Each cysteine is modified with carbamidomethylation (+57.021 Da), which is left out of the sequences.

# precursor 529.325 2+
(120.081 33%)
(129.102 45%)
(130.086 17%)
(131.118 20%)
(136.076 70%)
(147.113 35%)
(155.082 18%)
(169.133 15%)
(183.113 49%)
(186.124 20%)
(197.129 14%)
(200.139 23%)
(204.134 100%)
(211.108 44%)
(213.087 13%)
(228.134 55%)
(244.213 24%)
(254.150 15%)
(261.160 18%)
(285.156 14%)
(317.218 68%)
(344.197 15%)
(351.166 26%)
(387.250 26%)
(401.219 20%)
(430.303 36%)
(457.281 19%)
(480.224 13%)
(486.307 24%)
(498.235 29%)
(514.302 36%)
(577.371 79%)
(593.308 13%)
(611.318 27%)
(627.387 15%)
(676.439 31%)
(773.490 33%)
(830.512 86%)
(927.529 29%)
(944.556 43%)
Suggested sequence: LNGPVFIIGK - 0.99
Modified residues: none
Theoretical neutral mass: 1056.6332 Da
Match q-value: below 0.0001
Protein: 40S ribosomal protein S7 (EHI_067530, C4M9F9)
Protein positions: 91-100
Neutral mass: 1056.635 Da
Peak annotations:
- 120.081: immonium F
- 129.102: y1-H2O
- 130.086: y1-NH3
- 147.113: y1
- 155.082: internal GP
- 169.133: internal PV-CO
- 186.124: y2-H2O
- 197.129: internal PV
- 200.139: a2
- 204.134: y2
- 211.108: b2-NH3
- 228.134: b2
- 254.150: internal GPV
- 261.160: internal FI
- 285.156: b3
- 317.218: y3
- 344.197: internal PVF
- 387.250: y7 2+
- 401.219: internal GPVF
- 430.303: y4
- 457.281: internal PVFI
- 577.371: y5
- 611.318: b6-NH3
- 627.387: internal PVFIIG
- 676.439: y6
- 773.490: y7
- 830.512: y8
- 927.529: y9-NH3
- 944.556: y9

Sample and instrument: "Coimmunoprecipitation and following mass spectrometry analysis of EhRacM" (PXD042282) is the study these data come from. Species of origin: Entamoeba histolytica HM-1:IMSS. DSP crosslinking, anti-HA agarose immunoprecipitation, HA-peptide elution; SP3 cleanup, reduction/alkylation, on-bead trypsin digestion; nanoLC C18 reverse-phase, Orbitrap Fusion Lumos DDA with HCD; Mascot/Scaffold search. Conditions of this sample: strain: HM-1:IMSS; material: trophozoites; genotype: HA-EhRacM overexpression; treatment: DSP crosslinking; medium: BIS medium; extract: anti-HA co-immunoprecipitation eluate. Enzyme used for proteolysis: trypsin. The data come from Orbitrap Fusion Lumos.